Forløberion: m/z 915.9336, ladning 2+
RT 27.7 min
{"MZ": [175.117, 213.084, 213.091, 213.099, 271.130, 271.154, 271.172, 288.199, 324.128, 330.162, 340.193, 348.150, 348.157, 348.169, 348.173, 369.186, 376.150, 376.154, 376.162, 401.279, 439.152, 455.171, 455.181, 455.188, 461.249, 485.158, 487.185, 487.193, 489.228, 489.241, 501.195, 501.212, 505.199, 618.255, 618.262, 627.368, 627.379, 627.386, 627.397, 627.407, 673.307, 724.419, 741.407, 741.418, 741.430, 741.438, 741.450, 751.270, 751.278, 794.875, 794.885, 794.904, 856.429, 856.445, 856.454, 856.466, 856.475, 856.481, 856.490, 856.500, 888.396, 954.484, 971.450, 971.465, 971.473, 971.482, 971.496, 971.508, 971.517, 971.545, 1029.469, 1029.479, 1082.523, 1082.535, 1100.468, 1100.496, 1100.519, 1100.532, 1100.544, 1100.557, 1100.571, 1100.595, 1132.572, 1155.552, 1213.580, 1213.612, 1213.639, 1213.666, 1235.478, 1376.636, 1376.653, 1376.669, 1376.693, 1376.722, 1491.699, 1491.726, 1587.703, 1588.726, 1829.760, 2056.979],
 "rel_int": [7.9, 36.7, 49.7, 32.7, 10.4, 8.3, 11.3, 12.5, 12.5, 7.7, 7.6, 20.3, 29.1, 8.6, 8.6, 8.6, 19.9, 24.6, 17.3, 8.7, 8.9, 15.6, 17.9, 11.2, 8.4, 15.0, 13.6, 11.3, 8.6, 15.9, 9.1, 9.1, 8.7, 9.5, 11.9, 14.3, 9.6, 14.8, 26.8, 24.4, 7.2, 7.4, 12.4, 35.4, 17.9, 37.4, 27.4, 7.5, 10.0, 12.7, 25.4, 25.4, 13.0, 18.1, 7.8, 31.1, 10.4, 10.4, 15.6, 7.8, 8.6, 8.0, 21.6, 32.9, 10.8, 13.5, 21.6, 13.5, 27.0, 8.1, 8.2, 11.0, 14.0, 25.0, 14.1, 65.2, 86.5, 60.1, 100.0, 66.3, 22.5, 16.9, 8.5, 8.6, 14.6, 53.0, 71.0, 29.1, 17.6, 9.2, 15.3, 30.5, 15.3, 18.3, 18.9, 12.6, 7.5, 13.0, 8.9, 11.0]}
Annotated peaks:
y1 +R	175.12
y2 +I	288.20
y3 +L	401.28
y5 +PE	627.38
y6 +N	741.43
y7 +D	856.45
y8 +D	971.48
y9 +E	1100.52
y10 +I	1213.61
y11 +Y	1376.67
y12 +D	1491.70
y13 +P	1588.73
y13 2+	794.88
b4	455.18
b5 +Y	618.26
y2-NH3	271.17
y6-NH3	724.42
y8-NH3	954.48
y9-H2O	1082.52
Peptide matches: {"(+42.01)-AEPDYIEDDNPELIR": 0.99}
Mods: acetylation on the N-terminus
Calculated monoisotopic mass: 1829.8319 Da
Intensity explained: 18%
Backbone bonds with an ion: 12 of 14
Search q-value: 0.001
Source protein: Protein FAM107B (FAM107B, Q9H098)

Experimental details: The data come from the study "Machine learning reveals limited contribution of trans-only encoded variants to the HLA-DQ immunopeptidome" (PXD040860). organism=Homo sapiens. Sample details: run type: fraction series; strain: IHW09023; material: HLA-homozygous B lymphoblastoid cells; medium: RPMI with 15% fetal bovine serum and sodium pyruvate; extract: HLA-DQ-bound peptides (SPVL3 antibody affinity eluate); fraction: RP-HPLC fraction 22. Take into account that no protease digestion was applied to these peptides. Acquired on TripleTOF 5600.